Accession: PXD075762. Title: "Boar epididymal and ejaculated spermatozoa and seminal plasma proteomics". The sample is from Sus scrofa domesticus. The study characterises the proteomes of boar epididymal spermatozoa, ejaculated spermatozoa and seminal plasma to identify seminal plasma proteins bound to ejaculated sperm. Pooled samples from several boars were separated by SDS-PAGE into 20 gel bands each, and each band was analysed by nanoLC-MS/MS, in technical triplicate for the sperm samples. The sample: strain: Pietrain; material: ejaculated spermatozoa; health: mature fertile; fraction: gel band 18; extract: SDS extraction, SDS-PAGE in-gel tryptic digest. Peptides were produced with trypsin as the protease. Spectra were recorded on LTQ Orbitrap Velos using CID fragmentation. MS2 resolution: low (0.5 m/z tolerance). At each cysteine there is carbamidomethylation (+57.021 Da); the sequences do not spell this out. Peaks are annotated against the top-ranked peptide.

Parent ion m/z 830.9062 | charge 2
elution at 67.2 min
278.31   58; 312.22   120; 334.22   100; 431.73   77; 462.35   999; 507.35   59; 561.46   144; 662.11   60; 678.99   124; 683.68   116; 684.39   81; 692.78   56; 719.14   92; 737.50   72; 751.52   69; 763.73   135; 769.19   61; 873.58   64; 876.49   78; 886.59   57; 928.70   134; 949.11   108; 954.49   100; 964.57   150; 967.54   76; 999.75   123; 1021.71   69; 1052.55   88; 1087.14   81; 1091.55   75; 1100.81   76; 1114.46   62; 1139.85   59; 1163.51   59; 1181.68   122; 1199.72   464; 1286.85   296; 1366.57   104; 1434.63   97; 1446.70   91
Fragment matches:
  462.35 y3 or b4
  561.46 y4
  737.50 b6
  999.75 b8
  1052.55 y8
  1100.81 b9
  1181.68 b10-H2O
  1199.72 y9
  1286.85 y10
  1446.70 y11
Matches:
1. TLCSFQVYTVPW[Dioxidation]K, probable, 85%
Modified residues: dioxidation on W12
Elemental formula: C77H113N17O22S
Precursor mass error: +0.7 ppm
Explained intensity: 49%
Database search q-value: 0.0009
Neutral mass: 1659.798 Da
Stretches of unproven order: T1-L2, V7-Y8, V10-K13